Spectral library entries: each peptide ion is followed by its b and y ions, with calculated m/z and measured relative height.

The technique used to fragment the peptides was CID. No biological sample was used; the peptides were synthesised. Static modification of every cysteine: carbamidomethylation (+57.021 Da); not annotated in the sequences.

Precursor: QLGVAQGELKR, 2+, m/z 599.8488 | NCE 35
<pre>
- 175.119; 12 y1+
- 242.150; 19 b2+
- 299.171; 10 b3+
- 303.214; 11 y2+
- 365.714; 1 y6++
- 398.240; 18 b4+
- 401.233; 19 y7++
- 416.298; 34 y3+
- 450.767; 7 y8++
- 469.277; 10 b5+
- 479.277; 44 y9++
- 512.793; 10 b10++
- 535.819; 27 y10++
- 545.341; 15 y4+
- 654.357; 2 b7+
- 730.421; 39 y6+
- 783.400; 9 b8+
- 801.458; 100 y7+
- 896.484; 3 b9+
- 900.526; 14 y8+
- 957.548; 60 y9+
- 1024.579; 12 b10+
- 1070.632; 5 y10+
</pre>

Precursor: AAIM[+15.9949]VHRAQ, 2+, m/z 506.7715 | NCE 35
<pre>
- 147.076; 3 y1+
- 218.114; 9 y2+
- 256.166; 12 b3+
- 305.675; 3 y5++
- 374.215; 65 y3+
- 379.192; 49 y6++
- 398.218; 19 b7++
- 403.201; 18 b4+
- 433.737; 41 b8++
- 435.734; 100 y7++
- 471.253; 21 y8++
- 511.274; 29 y4+
- 610.342; 53 y5+
- 639.328; 40 b6+
- 757.377; 33 y6+
- 795.429; 21 b7+
- 866.466; 19 b8+
- 870.461; 4 y7+
</pre>

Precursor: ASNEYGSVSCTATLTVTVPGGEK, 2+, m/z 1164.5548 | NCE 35
<pre>
- 487.251; 46 y5+
- 565.225; 1 b5+
- 586.320; 4 y6+
- 687.367; 14 y7+
- 786.436; 10 y8+
- 808.347; 2 b8+
- 887.483; 28 y9+
- 895.379; 4 b9+
- 963.977; 100 y19++
- 1000.567; 7 y10+
- 1028.499; 3 y20++
- 1055.410; 6 b10+
- 1085.520; 3 y21++
- 1101.615; 13 y11+
- 1129.036; 4 y22++
- 1172.652; 3 y12+
- 1227.495; 2 b12+
- 1273.700; 13 y13+
- 1328.542; 1 b13+
- 1433.730; 10 y14+
- 1441.626; 5 b14+
- 1520.762; 24 y15+
- 1542.674; 7 b15+
- 1619.831; 4 y16+
- 1641.742; 8 b16+
- 1742.790; 2 b17+
- 1763.884; 5 y18+
- 1841.859; 13 b18+
- 1926.948; 4 y19+
</pre>

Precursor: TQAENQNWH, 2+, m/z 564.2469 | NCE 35
<pre>
- 230.114; 47 b2+
- 301.151; 17 b3+
- 342.156; 6 y2+
- 430.193; 9 b4+
- 449.694; 2 y7++
- 456.199; 20 y3+
- 513.723; 5 y8++
- 544.236; 3 b5+
- 584.258; 6 y4+
- 672.295; 7 b6+
- 698.300; 25 y5+
- 827.343; 24 y6+
- 898.380; 100 y7+
- 972.417; 4 b8+
</pre>

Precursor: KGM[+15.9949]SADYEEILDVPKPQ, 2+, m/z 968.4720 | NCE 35
<pre>
- 372.224; 10 y3+
- 469.277; 69 y4+
- 568.345; 76 y5+
- 570.747; 7 b10++
- 606.255; 21 b6+
- 683.372; 17 y6+
- 684.803; 7 b12++
- 769.319; 7 b7+
- 796.456; 31 y7+
- 846.911; 3 b15++
- 895.438; 21 b16++
- 898.361; 17 b8+
- 904.425; 28 y16++
- 909.540; 24 y8+
- 1027.404; 14 b9+
- 1038.583; 10 y9+
- 1140.488; 21 b10+
- 1167.626; 7 y10+
- 1253.572; 21 b11+
- 1330.689; 31 y11+
- 1368.599; 79 b12+
- 1445.716; 7 y12+
- 1467.667; 100 b13+
- 1603.785; 3 y14+
- 1692.815; 14 b15+
</pre>

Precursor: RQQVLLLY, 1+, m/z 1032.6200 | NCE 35
<pre>
- 413.226; 5 b3+
- 512.294; 9 b4+
- 521.333; 1 y4+
- 625.378; 20 b5+
- 738.462; 49 b6+
- 851.546; 100 b7+
- 876.519; 1 y7+
</pre>

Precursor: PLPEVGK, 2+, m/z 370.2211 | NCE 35
<pre>
- 211.144; 28 b2+
- 265.153; 2 y5++
- 303.203; 4 y3+
- 432.245; 1 y4+
- 437.239; 2 b4+
- 529.298; 100 y5+
- 642.382; 2 y6+
</pre>

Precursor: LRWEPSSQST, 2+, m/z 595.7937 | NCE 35
<pre>
- 207.098; 8 y2+
- 270.192; 8 b2+
- 335.156; 3 y3+
- 385.203; 3 b6++
- 428.719; 5 b7++
- 456.272; 5 b3+
- 492.749; 18 b8++
- 509.220; 8 y5+
- 536.265; 100 b9++
- 539.252; 5 y9++
- 585.314; 74 b4+
- 606.273; 47 y6+
- 682.367; 3 b5+
- 735.316; 3 y7+
- 769.399; 11 b6+
- 856.431; 13 b7+
- 921.395; 8 y8+
- 984.490; 37 b8+
- 1071.522; 5 b9+
</pre>

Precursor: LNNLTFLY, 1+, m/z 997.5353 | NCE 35
<pre>
- 342.177; 5 b3+
- 455.261; 8 b4+
- 543.281; 5 y4+
- 556.309; 18 b5+
- 656.365; 3 y5+
- 703.377; 50 b6+
- 770.408; 7 y6+
- 816.461; 100 b7+
</pre>

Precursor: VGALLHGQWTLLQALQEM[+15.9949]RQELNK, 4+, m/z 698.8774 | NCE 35
<pre>
- 228.134; 2 b3+
- 261.156; 2 y2+
- 341.218; 2 b4+
- 374.240; 2 y3+
- 394.225; 2 y6++
- 454.302; 2 b5+
- 459.238; 2 y11+++
- 467.742; 8 y7++
- 481.764; 4 b9++
- 501.924; 5 y12+++
- 503.282; 2 y4+
- 532.264; 19 y8++
- 539.619; 15 y13+++
- 588.830; 25 b11++
- 591.361; 3 b6+
- 596.293; 16 y9++
- 610.996; 6 y15+++
- 631.341; 4 y5+
- 645.372; 19 b12++
- 648.383; 3 b7+
- 652.835; 40 y10++
- 673.023; 10 y16+++
- 688.354; 48 y11++
- 709.401; 4 b13++
- 721.389; 2 b19+++
- 734.716; 1 y18+++
- 744.920; 19 b14++
- 752.383; 100 y12++
- 776.441; 7 b8+
- 780.402; 8 y19+++
- 787.442; 2 y6+
- 801.462; 7 b15++
- 807.090; 4 b21+++
- 808.925; 89 y13++
- 818.097; 19 y20+++
- 844.785; 11 b22+++
- 855.792; 17 y21+++
- 865.491; 46 b16++
- 879.471; 59 y22+++
- 882.799; 10 b23+++
- 898.478; 87 y23+++
- 915.991; 18 y15++
- 930.012; 2 b17++
- 934.477; 3 y7+
- 962.521; 5 b9+
- 1009.030; 8 y16++
- 1063.568; 5 b10+
- 1101.570; 3 y18++
- 1176.652; 7 b11+
- 1289.736; 1 b12+
</pre>